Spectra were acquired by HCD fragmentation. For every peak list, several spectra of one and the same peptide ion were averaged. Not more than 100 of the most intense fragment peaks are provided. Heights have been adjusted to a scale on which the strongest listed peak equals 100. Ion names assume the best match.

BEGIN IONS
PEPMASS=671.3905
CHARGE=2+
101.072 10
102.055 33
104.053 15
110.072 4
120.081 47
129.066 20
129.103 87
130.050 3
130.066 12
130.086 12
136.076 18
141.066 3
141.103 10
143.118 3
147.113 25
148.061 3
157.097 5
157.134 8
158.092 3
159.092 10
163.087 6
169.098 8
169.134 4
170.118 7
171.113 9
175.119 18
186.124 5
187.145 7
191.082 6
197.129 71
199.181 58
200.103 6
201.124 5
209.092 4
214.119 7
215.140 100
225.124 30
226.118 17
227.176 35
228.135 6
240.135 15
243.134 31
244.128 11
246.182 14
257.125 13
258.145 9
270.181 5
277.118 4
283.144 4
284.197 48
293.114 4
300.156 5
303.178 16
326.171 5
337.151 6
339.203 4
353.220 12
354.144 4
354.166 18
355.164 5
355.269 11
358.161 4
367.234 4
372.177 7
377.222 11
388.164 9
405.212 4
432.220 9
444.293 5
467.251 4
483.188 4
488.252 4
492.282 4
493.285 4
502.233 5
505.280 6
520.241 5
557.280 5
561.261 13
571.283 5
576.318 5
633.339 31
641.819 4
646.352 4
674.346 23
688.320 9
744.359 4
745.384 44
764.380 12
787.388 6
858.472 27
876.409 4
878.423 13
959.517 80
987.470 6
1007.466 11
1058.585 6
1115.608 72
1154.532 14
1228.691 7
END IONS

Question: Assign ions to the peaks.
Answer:
* 175.119 = y1
* 303.178 = y2
* 432.220 = y3
* 561.261 = y4
* 674.346 = y5
* 745.384 = y6
* 858.472 = y7
* 959.517 = y8
* 1058.585 = y9
* 1115.608 = y10
* 1228.691 = y11
* 227.176 = b2
* 284.197 = b3
* 158.092 = y1-NH3
* 199.181 = a2
* 240.135 = GVT-H2O internal
* 258.145 = GVT internal
* 270.181 = LGV internal
* 354.166 = LEE-H2O internal
* 372.177 = LEE internal
* 101.072 = imm Q
* 102.055 = imm E
* 355.164 = LEE-H2O internal M+1

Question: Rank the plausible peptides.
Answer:
1) ILGVTLALEEQR [99%]

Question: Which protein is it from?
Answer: PTS system mannose-specific EIID component (manZ, P69805), residues 82 to 93.

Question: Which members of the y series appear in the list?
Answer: y1, y2, y3, y4, y5, y6, y7, y8, y9, y10 and y11.